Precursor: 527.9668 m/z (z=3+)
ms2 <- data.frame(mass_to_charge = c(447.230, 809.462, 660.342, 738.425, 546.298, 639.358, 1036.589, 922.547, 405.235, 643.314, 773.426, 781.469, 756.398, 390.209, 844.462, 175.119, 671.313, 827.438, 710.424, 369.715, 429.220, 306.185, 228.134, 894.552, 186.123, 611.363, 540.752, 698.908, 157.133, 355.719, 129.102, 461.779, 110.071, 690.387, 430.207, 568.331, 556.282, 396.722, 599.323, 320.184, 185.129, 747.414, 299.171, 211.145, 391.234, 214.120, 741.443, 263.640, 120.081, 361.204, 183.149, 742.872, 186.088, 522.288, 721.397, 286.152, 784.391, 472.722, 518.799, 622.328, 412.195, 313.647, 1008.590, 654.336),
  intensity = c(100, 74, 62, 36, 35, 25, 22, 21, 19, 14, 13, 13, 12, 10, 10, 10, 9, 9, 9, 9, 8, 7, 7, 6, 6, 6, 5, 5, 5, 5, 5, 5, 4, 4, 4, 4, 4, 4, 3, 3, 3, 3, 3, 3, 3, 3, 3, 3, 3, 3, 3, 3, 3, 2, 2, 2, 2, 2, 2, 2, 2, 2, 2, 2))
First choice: ANSRPIVALNVGSQR
Assignment confidence: almost certain
Modified residues: none | Monoisotopic mass: 1580.8747 Da | Backbone bonds with an ion: 11 of 14 | Protein: Cell division protein FtsA (CXT95_03045, A0AAX0WL85) | Position in protein: 2-16 | Observed mass: 1580.879 Da
Ions assigned:
447.230,y(4)+
809.462,b(8)+
660.342,y(6)+
738.425,b(7)+
546.298,y(5)+
639.358,b(6)+
1036.589,b(10)+
922.547,b(9)+
405.235,b(8)++
643.314,y(6)-NH3+
773.426,y(7)+
781.469,a(8)+
756.398,y(7)-NH3+
390.209,y(3)+
844.462,y(8)+
175.119,y(1)+
827.438,y(8)-NH3+
369.715,b(7)++
429.220,b(4)+
228.134,LN internal
894.552,a(9)+
186.123,NV-CO internal
611.363,a(6)+
698.908,y(13)++
157.133,AL-CO internal
461.779,b(9)++
690.387,y(13)-NH3++
430.207,y(4)-NH3+
568.331,b(11)++
396.722,b(8)-NH3++
320.184,b(6)++
185.129,AL internal
747.414,y(14)-NH3++
299.171,ALN internal
211.145,PI internal
214.120,NV internal
263.640,b(5)++
361.204,b(7)-NH3++
183.149,PI-CO internal
186.088,b(2)+
522.288,p-NH3+++
721.397,b(7)-NH3+
286.152,y(2)-NH3+
518.799,b(10)++
622.328,b(6)-NH3+
412.195,b(4)-NH3+
1008.590,a(10)+

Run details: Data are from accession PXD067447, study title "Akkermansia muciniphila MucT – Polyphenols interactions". Source organism: Akkermansia muciniphila ATCC BAA-835. Conditions of this sample: strain: MucT (ATCC BAA-835); material: cells; medium: basal medium; treatment: vehicle control; time: 21 h. Protease: trypsin. Precursors were fragmented using HCD; instrument: Orbitrap Exploris 480.